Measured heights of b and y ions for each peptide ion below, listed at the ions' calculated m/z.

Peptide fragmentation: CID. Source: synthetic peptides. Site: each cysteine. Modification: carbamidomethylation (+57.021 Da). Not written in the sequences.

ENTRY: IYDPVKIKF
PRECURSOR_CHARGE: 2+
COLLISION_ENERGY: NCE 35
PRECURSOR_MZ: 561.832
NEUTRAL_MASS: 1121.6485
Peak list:
    166.086 [156] = y1
    268.184 [42] = y4 2+
    277.155 [276] = b2
    294.181 [177] = y2
    317.718 [29] = y5 2+
    366.244 [121] = y6 2+
    392.182 [432] = b3
    407.265 [160] = y3
    415.245 [647] = b7 2+
    423.758 [316] = y7 2+
    479.292 [999] = b8 2+
    505.289 [206] = y8 2+
    535.360 [225] = y4
    588.303 [89] = b5
    634.429 [82] = y5
    716.398 [80] = b6
    731.481 [688] = y6
    829.482 [257] = b7
    846.508 [620] = y7
    957.577 [370] = b8
    1009.572 [92] = y8

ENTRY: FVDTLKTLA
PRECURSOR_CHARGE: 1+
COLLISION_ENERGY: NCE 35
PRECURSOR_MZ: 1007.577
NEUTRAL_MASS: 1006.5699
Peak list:
    304.187 [1] = y3
    362.171 [51] = b3
    432.282 [89] = y4
    463.219 [42] = b4
    545.366 [20] = y5
    576.303 [225] = b5
    646.413 [41] = y6
    704.398 [135] = b6
    761.440 [45] = y7
    805.445 [477] = b7
    860.509 [1] = y8
    918.529 [999] = b8

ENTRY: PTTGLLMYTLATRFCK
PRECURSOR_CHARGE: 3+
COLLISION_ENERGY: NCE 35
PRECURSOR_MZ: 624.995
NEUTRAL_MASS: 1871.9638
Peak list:
    199.108 [28] = b2
    300.155 [5] = b3
    307.143 [11] = y2
    356.184 [4] = y5 2+
    357.177 [12] = b4
    391.703 [9] = y6 2+
    448.245 [18] = y7 2+
    454.212 [15] = y3
    470.261 [19] = b5
    498.768 [20] = y8 2+
    580.300 [75] = y9 2+
    583.345 [31] = b6
    610.313 [80] = y4
    645.820 [86] = y10 2+
    702.362 [185] = y11 2+
    710.387 [18] = b13 2+
    711.361 [44] = y5
    714.385 [26] = b7
    758.904 [74] = y12 2+
    782.398 [50] = y6
    787.415 [238] = y13 2+
    837.939 [999] = y14 2+
    863.936 [19] = b15 2+
    877.449 [9] = b8
    888.463 [409] = y15 2+
    895.482 [25] = y7
    978.496 [11] = b9
    996.530 [14] = y8
    1091.581 [2] = b10
    1159.593 [6] = y9
    1162.618 [4] = b11
    1263.665 [1] = b12
    1290.633 [3] = y10
    1403.717 [1] = y11
    1419.766 [1] = b13
    1566.835 [1] = b14

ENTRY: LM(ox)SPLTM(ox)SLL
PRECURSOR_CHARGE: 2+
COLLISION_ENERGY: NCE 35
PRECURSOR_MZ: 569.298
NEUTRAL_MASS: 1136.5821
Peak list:
    245.186 [68] = y2
    261.127 [177] = b2
    332.218 [97] = y3
    348.159 [271] = b3
    445.212 [15] = b4
    479.253 [213] = y4
    558.296 [291] = b5
    580.301 [289] = y5
    659.343 [147] = b6
    790.438 [464] = y7
    806.379 [327] = b7
    877.470 [152] = y8
    893.411 [369] = b8
    1006.495 [999] = b9
    1024.505 [37] = y9

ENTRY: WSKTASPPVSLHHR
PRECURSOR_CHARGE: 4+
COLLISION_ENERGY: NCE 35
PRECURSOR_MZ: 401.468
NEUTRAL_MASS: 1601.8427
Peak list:
    156.593 [10] = y2 2+
    175.119 [50] = y1
    188.112 [2] = y4 3+
    201.610 [9] = b3 2+
    217.122 [8] = y5 3+
    225.122 [31] = y3 2+
    250.145 [4] = y6 3+
    252.134 [6] = b4 2+
    274.119 [18] = b2
    281.664 [14] = y4 2+
    287.653 [24] = b5 2+
    312.178 [43] = y2
    314.847 [812] = y8 3+
    325.180 [23] = y5 2+
    331.169 [87] = b6 2+
    343.858 [124] = y9 3+
    367.537 [15] = y10 3+
    374.714 [48] = y6 2+
    379.695 [89] = b7 2+
    401.219 [2] = y11 3+
    402.214 [1] = b3
    423.241 [533] = y7 2+
    428.222 [11] = b8 2+
    431.231 [14] = b12 3+
    443.918 [72] = y12 3+
    449.237 [40] = y3
    471.767 [999] = y8 2+
    472.928 [622] = y13 3+
    476.918 [65] = b13 3+
    503.261 [20] = b4
    515.283 [178] = y9 2+
    521.272 [10] = b10 2+
    550.802 [23] = y10 2+
    562.321 [10] = y4
    574.298 [30] = b5
    577.814 [1] = b11 2+
    601.325 [100] = y11 2+
    646.343 [9] = b12 2+
    649.353 [27] = y5
    661.330 [73] = b6
    665.373 [1] = y12 2+
    714.873 [2] = b13 2+
    748.421 [4] = y6
    758.383 [1] = b7
    845.474 [3] = y7
    855.436 [1] = b8
    942.527 [1] = y8
    1029.559 [1] = y9

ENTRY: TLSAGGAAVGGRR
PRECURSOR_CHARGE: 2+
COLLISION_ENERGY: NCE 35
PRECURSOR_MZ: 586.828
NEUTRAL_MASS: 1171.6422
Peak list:
    175.119 [148] = y1
    215.139 [213] = b2
    302.171 [99] = b3
    308.188 [26] = y6 2+
    331.220 [26] = y2
    343.706 [38] = y7 2+
    372.217 [101] = y8 2+
    373.208 [40] = b4
    388.242 [61] = y3
    400.728 [186] = y9 2+
    430.230 [44] = b5
    436.246 [188] = y10 2+
    445.263 [221] = y4
    479.762 [999] = y11 2+
    487.251 [97] = b6
    499.773 [56] = b12 2+
    536.305 [213] = y12 2+
    544.331 [230] = y5
    558.288 [147] = b7
    615.369 [193] = y6
    629.325 [53] = b8
    686.406 [94] = y7
    728.394 [52] = b9
    743.427 [100] = y8
    785.415 [78] = b10
    800.449 [180] = y9
    842.437 [27] = b11
    871.486 [90] = y10
    958.518 [202] = y11
    998.538 [452] = b12

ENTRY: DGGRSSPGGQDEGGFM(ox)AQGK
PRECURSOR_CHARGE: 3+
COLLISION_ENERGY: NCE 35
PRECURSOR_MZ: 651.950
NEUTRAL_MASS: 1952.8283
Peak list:
    202.119 [1] = y4 2+
    204.134 [102] = y2
    230.077 [4] = b3
    237.109 [2] = b5 2+
    275.636 [1] = y5 2+
    329.151 [9] = b7 2+
    332.193 [74] = y3
    349.171 [34] = y6 2+
    377.681 [37] = y7 2+
    386.173 [70] = b9 2+
    386.178 [70] = b4
    403.230 [195] = y4
    406.192 [74] = y8 2+
    450.202 [254] = b10 2+
    470.713 [63] = y9 2+
    473.210 [24] = b5
    507.715 [241] = b11 2+
    528.227 [153] = y10 2+
    550.265 [206] = y5
    560.242 [371] = b6
    572.237 [999] = b12 2+
    592.256 [151] = y11 2+
    600.747 [191] = b13 2+
    620.767 [118] = y12 2+
    629.258 [229] = b14 2+
    657.295 [3] = b7
    697.334 [338] = y6
    697.804 [338] = y14 2+
    702.792 [185] = b15 2+
    714.317 [82] = b8
    741.320 [27] = y15 2+
    754.355 [242] = y7
    771.338 [64] = b9
    776.310 [268] = b16 2+
    784.836 [17] = y16 2+
    811.377 [943] = y8
    811.829 [943] = b17 2+
    875.858 [823] = b18 2+
    891.397 [9] = y18 2+
    899.397 [204] = b10
    904.369 [114] = b19 2+
    919.908 [1] = y19 2+
    940.419 [159] = y9
    1014.424 [82] = b11
    1055.446 [164] = y10
    1143.466 [44] = b12
    1183.505 [4] = y11
    1200.488 [10] = b13
    1240.526 [3] = y12
    1257.509 [17] = b14
    1297.548 [9] = y13
    1404.578 [5] = b15
    1568.665 [1] = y16

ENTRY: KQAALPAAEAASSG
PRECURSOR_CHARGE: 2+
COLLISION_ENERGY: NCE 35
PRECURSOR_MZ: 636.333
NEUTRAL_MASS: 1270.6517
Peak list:
    250.103 [54] = y3
    257.161 [11] = b2
    321.140 [20] = y4
    328.198 [14] = b3
    376.227 [2] = b8 2+
    392.178 [50] = y5
    399.235 [90] = b4
    476.267 [116] = b10 2+
    512.319 [999] = b5
    521.220 [77] = y6
    555.301 [310] = b12 2+
    592.257 [32] = y7
    598.817 [229] = b13 2+
    609.372 [45] = b6
    663.294 [9] = y8
    680.409 [38] = b7
    751.446 [100] = b8
    760.347 [841] = y9
    873.431 [111] = y10
    880.489 [163] = b9
    944.468 [28] = y11
    951.526 [95] = b10
    1015.505 [17] = y12
    1022.563 [222] = b11
    1109.595 [50] = b12
    1143.564 [4] = y13

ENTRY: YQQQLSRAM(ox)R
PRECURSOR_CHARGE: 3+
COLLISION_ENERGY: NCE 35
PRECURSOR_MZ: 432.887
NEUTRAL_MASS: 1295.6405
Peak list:
    175.119 [8] = y1
    197.099 [1] = y3 2+
    275.150 [87] = y4 2+
    292.129 [234] = b2
    318.666 [46] = y5 2+
    322.154 [1] = y2
    375.208 [33] = y6 2+
    393.191 [8] = y3
    420.188 [34] = b3
    439.237 [27] = y7 2+
    488.254 [4] = b8 2+
    503.267 [999] = y8 2+
    548.246 [8] = b4
    549.293 [5] = y4
    567.296 [158] = y9 2+
    661.330 [7] = b5
    748.362 [4] = b6
    749.409 [1] = y6
    877.467 [1] = y7

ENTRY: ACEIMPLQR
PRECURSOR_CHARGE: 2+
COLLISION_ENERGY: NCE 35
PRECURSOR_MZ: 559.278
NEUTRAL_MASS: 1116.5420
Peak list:
    175.119 [23] = y1
    232.075 [182] = b2
    257.161 [2] = y4 2+
    303.178 [23] = y2
    322.681 [3] = y5 2+
    361.118 [222] = b3
    379.223 [2] = y6 2+
    416.262 [33] = y3
    443.744 [7] = y7 2+
    474.202 [363] = b4
    513.314 [999] = y4
    523.760 [50] = y8 2+
    605.242 [474] = b5
    644.355 [679] = y5
    702.295 [10] = b6
    757.439 [375] = y6
    815.379 [21] = b7
    886.482 [455] = y7
    943.438 [65] = b8
    1046.512 [1] = y8

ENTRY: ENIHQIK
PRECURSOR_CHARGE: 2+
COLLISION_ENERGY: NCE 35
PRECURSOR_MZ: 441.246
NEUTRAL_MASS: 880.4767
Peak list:
    147.113 [170] = y1
    244.093 [282] = b2
    260.197 [176] = y2
    263.161 [106] = y4 2+
    319.703 [154] = y5 2+
    357.177 [108] = b3
    368.193 [39] = b6 2+
    376.724 [389] = y6 2+
    388.255 [565] = y3
    494.236 [150] = b4
    525.314 [999] = y4
    622.294 [125] = b5
    638.398 [401] = y5
    735.378 [328] = b6
    752.441 [20] = y6